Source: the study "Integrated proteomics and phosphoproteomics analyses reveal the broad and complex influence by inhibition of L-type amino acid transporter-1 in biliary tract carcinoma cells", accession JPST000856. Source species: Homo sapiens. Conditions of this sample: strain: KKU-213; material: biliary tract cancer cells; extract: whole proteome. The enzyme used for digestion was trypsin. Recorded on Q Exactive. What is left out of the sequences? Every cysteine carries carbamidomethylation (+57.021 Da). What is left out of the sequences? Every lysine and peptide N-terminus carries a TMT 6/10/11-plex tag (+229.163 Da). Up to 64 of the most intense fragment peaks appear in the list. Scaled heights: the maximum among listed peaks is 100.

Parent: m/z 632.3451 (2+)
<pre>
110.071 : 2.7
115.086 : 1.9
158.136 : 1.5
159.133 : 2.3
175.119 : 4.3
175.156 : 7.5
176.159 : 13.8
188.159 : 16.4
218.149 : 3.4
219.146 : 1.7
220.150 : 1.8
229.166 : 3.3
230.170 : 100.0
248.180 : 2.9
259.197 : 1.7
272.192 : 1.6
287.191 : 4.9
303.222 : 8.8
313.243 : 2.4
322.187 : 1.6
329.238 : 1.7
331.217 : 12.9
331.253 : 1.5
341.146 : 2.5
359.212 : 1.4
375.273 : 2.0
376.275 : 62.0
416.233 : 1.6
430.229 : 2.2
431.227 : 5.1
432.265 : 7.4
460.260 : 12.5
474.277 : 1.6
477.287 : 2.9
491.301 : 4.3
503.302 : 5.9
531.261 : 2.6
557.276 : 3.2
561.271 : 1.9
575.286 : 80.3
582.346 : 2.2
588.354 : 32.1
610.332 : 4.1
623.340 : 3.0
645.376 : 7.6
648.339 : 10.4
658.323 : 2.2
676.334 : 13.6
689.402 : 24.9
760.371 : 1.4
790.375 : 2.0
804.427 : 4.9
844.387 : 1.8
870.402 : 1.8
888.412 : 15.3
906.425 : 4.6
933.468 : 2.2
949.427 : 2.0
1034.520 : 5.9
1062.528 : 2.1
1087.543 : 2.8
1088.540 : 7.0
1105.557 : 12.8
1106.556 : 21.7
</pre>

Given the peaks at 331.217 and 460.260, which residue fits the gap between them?
The distance between the peaks is 129.043, which fits the residue mass of glutamate (E), 129.043.

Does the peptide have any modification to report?
No, there is none to report.

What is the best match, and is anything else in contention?
1. TEDTPDK, probability 0.99

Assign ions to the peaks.
| m/z | ion |
|---|---|
| 230.170 | cleaved tag |
| 303.222 | a1 |
| 331.217 | b1 |
| 376.275 | y1 |
| 432.265 | a2 |
| 460.260 | b2 |
| 474.277 | y2-NH3 |
| 491.301 | y2 |
| 557.276 | b3-H2O |
| 575.286 | b3 |
| 588.354 | y3 |
| 623.340 | prec-H2O++ |
| 648.339 | a4 |
| 658.323 | b4-H2O |
| 676.334 | b4 |
| 689.402 | y4 |
| 804.427 | y5 |
| 870.402 | b6-H2O |
| 888.412 | b6 |
| 933.468 | y6 |

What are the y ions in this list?
y1, y2, y3, y4, y5 and y6.

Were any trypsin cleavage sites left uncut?
No.

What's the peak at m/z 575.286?
m/z: 575.286 | Ion: b3 | Description: the first 3 residues (TED), charge 1+